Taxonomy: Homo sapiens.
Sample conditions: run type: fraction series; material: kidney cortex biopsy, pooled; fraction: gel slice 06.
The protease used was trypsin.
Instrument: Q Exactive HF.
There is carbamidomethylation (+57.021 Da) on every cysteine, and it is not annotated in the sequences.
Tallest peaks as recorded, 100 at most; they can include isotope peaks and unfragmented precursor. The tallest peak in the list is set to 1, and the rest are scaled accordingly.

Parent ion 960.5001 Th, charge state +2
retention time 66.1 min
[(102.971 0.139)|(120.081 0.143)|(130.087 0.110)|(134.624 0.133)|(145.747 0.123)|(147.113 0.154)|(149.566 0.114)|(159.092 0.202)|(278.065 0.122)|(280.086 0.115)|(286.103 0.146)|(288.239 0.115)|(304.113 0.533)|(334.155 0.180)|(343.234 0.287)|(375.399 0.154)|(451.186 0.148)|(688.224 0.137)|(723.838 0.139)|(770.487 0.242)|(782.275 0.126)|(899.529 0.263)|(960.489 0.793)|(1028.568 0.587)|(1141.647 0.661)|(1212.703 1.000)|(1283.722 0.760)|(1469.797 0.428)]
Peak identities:
* 1212.703 = y11
* 960.489 = precursor²⁺
* 1283.722 = y12
* 1141.647 = y10
* 1028.568 = y9
* 304.113 = b3
* 1469.797 = y13
* 343.234 = y3
* 899.529 = y8
* 770.487 = y7
* 159.092 = imm(W)
* 334.155 = int(FW)
* 147.113 = y1
* 451.186 = b4
* 286.103 = b3-H2O
* 120.081 = imm(F)
* 723.838 = b13-H2O²⁺
* 130.087 = y1-NH3
Assignment: TSDFWAALEEASRLPVK
Probability: 0.99
Molecular formula: C87H134N22O27; Calculated monoisotopic mass: 1918.9789 Da; Precursor error: +3.5 ppm; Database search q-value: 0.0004; Species: Homo sapiens; Measured neutral mass: 1918.986 Da; Order not fixed by the main ion series: T1-D3, A11-L14, P15-V16